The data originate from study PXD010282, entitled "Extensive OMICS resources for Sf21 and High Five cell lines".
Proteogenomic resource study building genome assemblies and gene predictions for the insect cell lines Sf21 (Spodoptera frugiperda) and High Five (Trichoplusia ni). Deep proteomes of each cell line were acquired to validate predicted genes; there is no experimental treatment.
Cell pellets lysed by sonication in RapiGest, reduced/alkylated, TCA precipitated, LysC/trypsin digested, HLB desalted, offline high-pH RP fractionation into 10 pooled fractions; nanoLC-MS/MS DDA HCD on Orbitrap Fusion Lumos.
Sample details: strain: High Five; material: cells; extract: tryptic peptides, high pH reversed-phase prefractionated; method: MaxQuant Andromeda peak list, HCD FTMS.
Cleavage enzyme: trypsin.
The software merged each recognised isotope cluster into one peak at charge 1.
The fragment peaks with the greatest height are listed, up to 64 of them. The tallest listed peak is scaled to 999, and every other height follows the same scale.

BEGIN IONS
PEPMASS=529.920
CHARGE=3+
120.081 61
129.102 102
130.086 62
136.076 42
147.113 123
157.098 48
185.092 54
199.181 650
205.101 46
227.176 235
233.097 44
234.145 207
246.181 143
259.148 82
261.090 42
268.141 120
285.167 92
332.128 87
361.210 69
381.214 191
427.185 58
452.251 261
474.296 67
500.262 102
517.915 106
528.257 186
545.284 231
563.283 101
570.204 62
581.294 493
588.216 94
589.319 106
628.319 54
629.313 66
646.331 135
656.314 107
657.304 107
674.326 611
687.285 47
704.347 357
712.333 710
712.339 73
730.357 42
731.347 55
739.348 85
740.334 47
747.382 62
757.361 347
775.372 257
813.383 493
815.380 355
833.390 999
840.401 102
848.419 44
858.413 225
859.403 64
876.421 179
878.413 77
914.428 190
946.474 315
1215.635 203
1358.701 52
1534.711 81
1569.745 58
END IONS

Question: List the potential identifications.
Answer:
  QRPYETTMEAFSK	0.99

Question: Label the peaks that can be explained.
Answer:
| m/z | ion |
|---|---|
| 120.081 | immonium F |
| 129.102 | y1-18 |
| 130.086 | y1-17 |
| 136.076 | immonium Y |
| 147.113 | y1 |
| 205.101 | internal TM-28 |
| 233.097 | internal TM |
| 234.145 | y2 |
| 261.090 | internal ME |
| 268.141 | b2-17 |
| 285.167 | b2 |
| 332.128 | internal MEA |
| 381.214 | y3 |
| 452.251 | y4 |
| 528.257 | b4-17 |
| 545.284 | b4 |
| 563.283 | y5-18 |
| 581.294 | y5 |
| 646.331 | a5 |
| 656.314 | b5-18 |
| 657.304 | b5-17 |
| 674.326 | b5 |
| 712.333 | y6 |
| 747.382 | a6 |
| 757.361 | b6-18 |
| 775.372 | b6 |
| 813.383 | y7 |
| 858.413 | b7-18 |
| 859.403 | b7-17 |
| 876.421 | b7 |
| 914.428 | y8 |

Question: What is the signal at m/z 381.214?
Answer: The ion observed at m/z 381.214 is y3. It represents the last 3 residues (FSK), charge 1+.